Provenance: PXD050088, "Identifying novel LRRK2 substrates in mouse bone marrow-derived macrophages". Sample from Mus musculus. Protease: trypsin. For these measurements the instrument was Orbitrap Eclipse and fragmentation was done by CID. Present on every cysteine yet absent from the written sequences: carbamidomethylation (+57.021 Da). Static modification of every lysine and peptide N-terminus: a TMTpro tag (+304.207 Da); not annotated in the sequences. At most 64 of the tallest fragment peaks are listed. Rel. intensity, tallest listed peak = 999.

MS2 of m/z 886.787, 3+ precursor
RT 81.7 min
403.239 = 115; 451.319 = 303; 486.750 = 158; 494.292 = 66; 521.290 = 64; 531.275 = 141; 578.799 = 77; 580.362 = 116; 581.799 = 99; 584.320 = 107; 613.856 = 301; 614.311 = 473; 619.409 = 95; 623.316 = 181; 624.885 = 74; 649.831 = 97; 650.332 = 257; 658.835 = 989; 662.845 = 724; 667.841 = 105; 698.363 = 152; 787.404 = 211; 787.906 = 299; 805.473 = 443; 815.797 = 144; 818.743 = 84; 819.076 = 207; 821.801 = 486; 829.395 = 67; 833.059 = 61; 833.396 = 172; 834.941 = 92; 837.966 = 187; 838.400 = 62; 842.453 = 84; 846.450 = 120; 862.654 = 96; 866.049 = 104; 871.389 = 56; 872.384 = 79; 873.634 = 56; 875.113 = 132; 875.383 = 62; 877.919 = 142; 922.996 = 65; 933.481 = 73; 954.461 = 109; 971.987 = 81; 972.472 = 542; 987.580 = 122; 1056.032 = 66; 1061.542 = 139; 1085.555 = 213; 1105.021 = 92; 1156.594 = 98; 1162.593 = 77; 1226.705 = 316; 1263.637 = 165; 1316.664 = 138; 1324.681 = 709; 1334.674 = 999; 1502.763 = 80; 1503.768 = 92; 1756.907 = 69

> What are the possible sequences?
TDEPVSGATTAPAALS[+79.9663]PQEK
Certainty: 0.99

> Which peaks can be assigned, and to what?
403.239 -> y4++, 451.319 -> y1+, 494.292 -> y6-H3PO4++, 521.290 -> b2+, 578.799 -> y7++, 580.362 -> y2+, 613.856 -> y9-H3PO4++, 650.332 -> b3+, 662.845 -> y9++, 698.363 -> y10++, 805.473 -> y4+, 846.450 -> b5+, 933.481 -> b6+, 954.461 -> y5-H2O+, 972.472 -> y5+, 987.580 -> y6-H3PO4+, 1061.542 -> b8+, 1085.555 -> y6+, 1156.594 -> y7+, 1162.593 -> b9+, 1226.705 -> y9-H3PO4+, 1263.637 -> b10+, 1316.664 -> b11-H2O+, 1324.681 -> y9+, 1334.674 -> b11+, 1502.763 -> b13+, 1503.768 -> b13+ 13C

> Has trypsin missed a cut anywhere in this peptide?
None present.